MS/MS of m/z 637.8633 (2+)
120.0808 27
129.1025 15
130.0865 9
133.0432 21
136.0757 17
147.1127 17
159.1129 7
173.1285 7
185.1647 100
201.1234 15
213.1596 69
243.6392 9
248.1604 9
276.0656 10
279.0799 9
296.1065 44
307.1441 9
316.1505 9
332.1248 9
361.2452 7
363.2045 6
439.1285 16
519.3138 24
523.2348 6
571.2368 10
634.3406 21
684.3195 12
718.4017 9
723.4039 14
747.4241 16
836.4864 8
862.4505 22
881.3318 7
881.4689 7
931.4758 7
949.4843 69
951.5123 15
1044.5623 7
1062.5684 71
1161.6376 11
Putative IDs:
- IVISDIDGTITK (prob. 99%)
Mods: none | Elemental formula: C56H99N13O20 | Calculated mass: 1273.7129 Da | Explained intensity: 65% | From protein: phosphatidate phosphatase (LOC113496963, A0A7E5VVL8) | Position in protein: 771-782 | Stretches of unproven order: G8-T9
Peak annotations:
129.1025 → y1-H2O
130.0865 → y1-NH3
147.1127 → y1
173.1285 → internal-IS-CO
185.1647 → a2
201.1234 → internal-IS
213.1596 → b2
248.1604 → y2
316.1505 → internal-ISD
361.2452 → y3
519.3138 → y5
634.3406 → y6
747.4241 → y7
862.4505 → y8
931.4758 → y9-H2O
949.4843 → y9
1044.5623 → y10-H2O
1062.5684 → y10
1161.6376 → y11

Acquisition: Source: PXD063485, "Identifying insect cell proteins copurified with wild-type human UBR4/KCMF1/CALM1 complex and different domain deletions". The sample analysed here came from Trichoplusia ni. Experimental condition: strain: High Five cells; material: purified recombinant human UBR4/KCMF1/CALM1 complex with copurified insect proteins; extract: HisTrap affinity and size-exclusion purification. Proteolysis was carried out with trypsin. Precursors were fragmented using HCD; instrument: Orbitrap Exploris 480.